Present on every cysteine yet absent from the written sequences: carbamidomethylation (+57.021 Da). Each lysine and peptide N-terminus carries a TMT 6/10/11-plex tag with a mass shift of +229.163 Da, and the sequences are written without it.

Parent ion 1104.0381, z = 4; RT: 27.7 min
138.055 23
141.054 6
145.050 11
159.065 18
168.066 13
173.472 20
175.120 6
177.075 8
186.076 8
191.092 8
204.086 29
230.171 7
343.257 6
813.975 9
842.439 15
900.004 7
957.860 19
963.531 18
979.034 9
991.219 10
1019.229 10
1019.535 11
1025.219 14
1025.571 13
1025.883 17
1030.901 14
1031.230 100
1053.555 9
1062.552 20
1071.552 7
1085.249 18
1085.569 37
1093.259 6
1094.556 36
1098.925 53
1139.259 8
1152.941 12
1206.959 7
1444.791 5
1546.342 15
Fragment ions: {"y1": 175.120, "y7": 842.439, "y12^2+": 813.975, "y14^2+": 900.004, "y16^2+": 979.034, "b1": 343.257, "ox HexNAc fragment": 138.055, "ox HexNAc-2H2O": 168.066, "ox HexNAc-H2O": 186.076, "ox HexNAc": 204.086, "Y0^3+": 963.531, "Y1^3+": 1031.230, "Y2^3+": 1098.925, "Y3^3+": 1152.941, "Y4^3+": 1206.959, "Y1^2+": 1546.342, "whole tag": 230.171}
Ranking:
1) LLSAGNFSAGDTVNIKPEQAELR with an N-glycan of about 1525 Da, composition not settled (prob. 90%)
Precursor neutral mass: 4412.123 Da

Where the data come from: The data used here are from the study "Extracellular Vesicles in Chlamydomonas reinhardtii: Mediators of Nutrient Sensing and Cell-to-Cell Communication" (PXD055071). The sample is from Chlamydomonas reinhardtii. Experimental condition: material: extracellular vesicles from culture medium. Digested with trypsin. Acquisition: HCD on Orbitrap Fusion.